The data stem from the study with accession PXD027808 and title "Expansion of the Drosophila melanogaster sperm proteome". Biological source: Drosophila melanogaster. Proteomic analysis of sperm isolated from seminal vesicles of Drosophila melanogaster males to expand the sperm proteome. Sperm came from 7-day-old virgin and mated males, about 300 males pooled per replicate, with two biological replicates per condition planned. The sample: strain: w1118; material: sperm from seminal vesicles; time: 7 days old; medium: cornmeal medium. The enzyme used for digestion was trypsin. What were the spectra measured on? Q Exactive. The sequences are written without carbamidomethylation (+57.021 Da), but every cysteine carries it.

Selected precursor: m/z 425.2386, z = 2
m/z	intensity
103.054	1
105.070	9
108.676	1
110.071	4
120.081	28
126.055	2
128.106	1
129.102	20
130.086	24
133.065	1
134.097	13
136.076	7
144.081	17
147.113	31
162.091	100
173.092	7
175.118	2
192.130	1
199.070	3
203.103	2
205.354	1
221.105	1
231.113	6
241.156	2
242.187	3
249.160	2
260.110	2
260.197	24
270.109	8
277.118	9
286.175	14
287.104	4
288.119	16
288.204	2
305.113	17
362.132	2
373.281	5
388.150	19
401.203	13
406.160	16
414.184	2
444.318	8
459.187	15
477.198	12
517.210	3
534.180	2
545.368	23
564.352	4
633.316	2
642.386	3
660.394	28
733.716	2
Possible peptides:
1. [Acetyl]-FDTALLK	good
PTMs: acetylation on the N-terminus
Molecular formula: C40H64N8O12
Precursor mass error: -2.0 ppm
Share of listed intensity explained: 82%
Precursor neutral mass: 848.463 Da
Interpreted peaks: 162.09: a1+; 147.11: y1+; 120.08: imm(F); 660.39: y6+; 260.20: y2+; 130.09: y1-NH3+; 545.37: y5+; 129.10: y1-H2O+; 388.15: b3-H2O+; 305.11: b2+; 288.12: internal-DTA; 406.16: b3+; 459.19: b4-H2O+; 286.18: internal-TAL; 401.20: internal-DTAL; 477.20: b4+; 277.12: a2+; 444.32: y4+; 270.11: internal-DTA-H2O; 173.09: internal-TA; 373.28: y3+; 287.10: b2-H2O+; 642.39: y6-H2O+; 242.19: y2-H2O+